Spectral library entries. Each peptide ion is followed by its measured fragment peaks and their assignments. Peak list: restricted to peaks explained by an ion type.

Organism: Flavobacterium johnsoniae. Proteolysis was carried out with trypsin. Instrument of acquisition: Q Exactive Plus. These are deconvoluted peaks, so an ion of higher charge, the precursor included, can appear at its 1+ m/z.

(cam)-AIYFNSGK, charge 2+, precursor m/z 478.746
84.081 ; intensité 4 K-NH3 immonium
86.097 ; intensité 36 L/I immonium
87.056 ; intensité 2 N immonium
101.071 ; intensité 50 a1
120.081 ; intensité 3 F immonium
129.102 ; intensité 5 y1-H2O
130.086 ; intensité 2 y1-NH3
136.075 ; intensité 10 Y immonium
147.112 ; intensité 4 y1
202.082 ; intensité 2 int(NS)
204.135 ; intensité 5 y2
214.155 ; intensité 100 a2
242.149 ; intensité 11 b2
273.155 ; intensité 1 y3-H2O
283.143 ; intensité 4 int(YF-CO)
291.166 ; intensité 14 y3
311.137 ; intensité 4 int(YF)
388.185 ; intensité 4 y4-NH3
405.208 ; intensité 19 b3
425.180 ; intensité 3 int(YFN)
552.277 ; intensité 21 b4
697.328 ; intensité 3 y6-H2O
715.340 ; intensité 90 y6
828.420 ; intensité 10 y7
Estimated probability: 0.85